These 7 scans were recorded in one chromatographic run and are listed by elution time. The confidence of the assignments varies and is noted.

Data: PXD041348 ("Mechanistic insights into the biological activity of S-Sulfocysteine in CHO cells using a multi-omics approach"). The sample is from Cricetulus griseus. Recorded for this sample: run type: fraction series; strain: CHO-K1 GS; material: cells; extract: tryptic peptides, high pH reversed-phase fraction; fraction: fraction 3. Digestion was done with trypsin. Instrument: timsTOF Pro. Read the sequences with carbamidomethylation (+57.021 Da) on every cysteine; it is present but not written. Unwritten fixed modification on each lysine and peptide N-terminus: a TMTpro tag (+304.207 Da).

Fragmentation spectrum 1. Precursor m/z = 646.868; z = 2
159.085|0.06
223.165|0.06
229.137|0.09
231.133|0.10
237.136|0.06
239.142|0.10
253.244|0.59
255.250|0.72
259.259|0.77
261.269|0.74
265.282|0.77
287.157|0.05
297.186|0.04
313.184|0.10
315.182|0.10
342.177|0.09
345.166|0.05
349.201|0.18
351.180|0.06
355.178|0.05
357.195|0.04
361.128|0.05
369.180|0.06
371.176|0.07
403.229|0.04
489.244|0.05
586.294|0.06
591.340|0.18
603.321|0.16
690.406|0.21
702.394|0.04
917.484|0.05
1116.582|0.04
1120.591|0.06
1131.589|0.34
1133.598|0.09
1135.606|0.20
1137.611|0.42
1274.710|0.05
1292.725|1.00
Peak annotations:
y3-NH3 342.177
y4-NH3 489.244
y5-NH3 586.294
b3 591.340
y5 603.321
b4 690.406
y6 702.394
y8 917.484
parent 1292.725
Leading candidate: ASQVPFPSR (prob. 70%) / another sequence or form (prob. 30%)
Observed mass: 1291.721 Da

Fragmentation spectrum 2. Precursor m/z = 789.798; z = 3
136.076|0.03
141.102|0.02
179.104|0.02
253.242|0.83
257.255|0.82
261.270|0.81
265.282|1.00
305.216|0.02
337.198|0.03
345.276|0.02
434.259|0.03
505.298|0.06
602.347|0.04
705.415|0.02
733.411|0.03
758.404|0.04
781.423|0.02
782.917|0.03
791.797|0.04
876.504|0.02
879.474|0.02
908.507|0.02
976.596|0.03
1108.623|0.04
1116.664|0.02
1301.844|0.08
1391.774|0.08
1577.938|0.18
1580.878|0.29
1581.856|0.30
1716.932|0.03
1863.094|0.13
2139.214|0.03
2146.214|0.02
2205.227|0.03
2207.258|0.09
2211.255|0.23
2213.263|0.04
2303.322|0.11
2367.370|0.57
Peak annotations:
whole tag 305.216
b1 434.259
b2 505.298
b3 602.347
b11²⁺ 908.507
y6 976.596
b7 1391.774
b10 1716.932
y11 1863.094
parent 2367.370
Leading candidate: EAPPMEKPEVVKT (prob. 75%) / another sequence or form (prob. 25%)
Observed mass: 2366.372 Da

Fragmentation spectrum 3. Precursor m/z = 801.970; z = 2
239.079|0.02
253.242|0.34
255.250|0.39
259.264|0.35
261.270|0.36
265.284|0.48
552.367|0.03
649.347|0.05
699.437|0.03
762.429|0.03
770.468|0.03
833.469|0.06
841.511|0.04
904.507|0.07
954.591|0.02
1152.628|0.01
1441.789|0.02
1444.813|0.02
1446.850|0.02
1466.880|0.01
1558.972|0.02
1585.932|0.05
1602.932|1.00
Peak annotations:
y2 552.367
b3 649.347
y3 699.437
b4 762.429
y4 770.468
b5 833.469
y5 841.511
b6 904.507
y6 954.591
b8 1152.628
parent 1602.932
Leading candidate: NTELAAFTK (prob. 90%)
Share of listed intensity explained: 40%
Observed mass: 1601.925 Da

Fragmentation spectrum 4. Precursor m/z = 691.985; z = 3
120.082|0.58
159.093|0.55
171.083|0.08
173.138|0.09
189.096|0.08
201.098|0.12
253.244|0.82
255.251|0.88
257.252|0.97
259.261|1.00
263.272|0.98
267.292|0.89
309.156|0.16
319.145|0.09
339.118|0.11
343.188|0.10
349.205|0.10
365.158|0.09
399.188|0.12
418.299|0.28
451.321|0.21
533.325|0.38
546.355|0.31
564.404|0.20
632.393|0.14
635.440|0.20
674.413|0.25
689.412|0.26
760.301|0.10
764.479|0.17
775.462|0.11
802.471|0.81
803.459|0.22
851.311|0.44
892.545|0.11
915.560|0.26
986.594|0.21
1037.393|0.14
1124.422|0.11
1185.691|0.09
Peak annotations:
imm. F 120.082
imm. W 159.093
b1 418.299
b2 533.325
b3 632.393
b4 689.412
a5 775.462
b5 803.459
y7 851.311
y8 1037.393
y9 1124.422
Leading candidate: LDVGNFSWGSECCT(-h2o)R (prob. 40%) / LDVGNFSWGS(-h2o)ECCTR (prob. 30%) / LDVGNFSWGSE(-h2o)CCTR (prob. 15%)
Positional isomers that this scan does not fully resolve.
Observed mass: 2072.933 Da

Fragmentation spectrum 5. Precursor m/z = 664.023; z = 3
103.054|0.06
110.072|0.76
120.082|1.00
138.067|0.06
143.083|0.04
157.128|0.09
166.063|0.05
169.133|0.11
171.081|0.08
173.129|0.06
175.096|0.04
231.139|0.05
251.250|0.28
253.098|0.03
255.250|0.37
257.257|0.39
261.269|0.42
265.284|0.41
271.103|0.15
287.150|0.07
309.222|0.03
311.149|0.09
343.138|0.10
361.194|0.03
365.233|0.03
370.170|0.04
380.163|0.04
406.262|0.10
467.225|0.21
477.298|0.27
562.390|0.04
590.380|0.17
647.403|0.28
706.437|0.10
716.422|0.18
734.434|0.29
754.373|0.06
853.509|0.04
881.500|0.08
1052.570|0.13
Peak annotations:
imm. H 110.072
imm. F 120.082
y2 271.103
y3 370.170
b1 406.262
y4 467.225
b2 477.298
a3 562.390
b3 590.380
b4 647.403
a5 706.437
b5-H2O 716.422
b5 734.434
y7 754.373
a6 853.509
b6 881.500
b8 1052.570
Leading candidate: TAIGSFNGALSTVPVHD (prob. 99%)
Share of listed intensity explained: 57%
Observed mass: 1989.047 Da

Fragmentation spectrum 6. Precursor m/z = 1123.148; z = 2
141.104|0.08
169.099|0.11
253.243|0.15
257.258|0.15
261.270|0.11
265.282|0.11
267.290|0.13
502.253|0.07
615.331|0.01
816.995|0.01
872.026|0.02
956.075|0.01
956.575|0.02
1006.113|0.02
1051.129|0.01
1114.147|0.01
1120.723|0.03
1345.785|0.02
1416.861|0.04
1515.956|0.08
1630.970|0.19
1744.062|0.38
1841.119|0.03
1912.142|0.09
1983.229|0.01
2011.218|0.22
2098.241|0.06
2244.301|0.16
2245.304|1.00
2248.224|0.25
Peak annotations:
y5 502.253
y6 615.331
b14²⁺ 956.575
b15²⁺ 1006.113
parent-H2O²⁺ 1114.147
b5 1120.723
b9 1416.861
b10 1515.956
b11 1630.970
b12 1744.062
b13 1841.119
b14 1912.142
b15 2011.218
b16 2098.241
parent 2245.304
Leading candidate: KGVNLPGAAVDLPAVSE (prob. 99%)
Share of listed intensity explained: 63%
Observed mass: 2244.281 Da

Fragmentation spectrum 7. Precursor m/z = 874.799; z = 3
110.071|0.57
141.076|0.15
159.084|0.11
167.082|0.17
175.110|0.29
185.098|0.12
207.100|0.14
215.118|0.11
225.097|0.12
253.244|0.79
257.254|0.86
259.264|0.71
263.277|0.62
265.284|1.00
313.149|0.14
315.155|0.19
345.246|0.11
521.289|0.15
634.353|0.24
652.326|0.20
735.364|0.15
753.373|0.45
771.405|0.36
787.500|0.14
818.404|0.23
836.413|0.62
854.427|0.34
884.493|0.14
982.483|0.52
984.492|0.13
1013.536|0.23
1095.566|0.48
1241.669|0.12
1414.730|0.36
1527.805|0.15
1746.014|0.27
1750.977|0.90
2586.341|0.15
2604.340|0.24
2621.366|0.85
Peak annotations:
imm. H 110.071
y2-NH3 215.118
internal HS 225.097
b2 521.289
y6 634.353
b3 652.326
b4-H2O 735.364
b4 753.373
y7 771.405
b5-H2O 836.413
b5 854.427
y8 884.493
b6 982.483
y9 1013.536
b7 1095.566
y13 1414.730
y14 1527.805
Leading candidate: TDMTTQLISSNLELHSLTTGR (prob. 99%)
Share of listed intensity explained: 38%
Observed mass: 2621.375 Da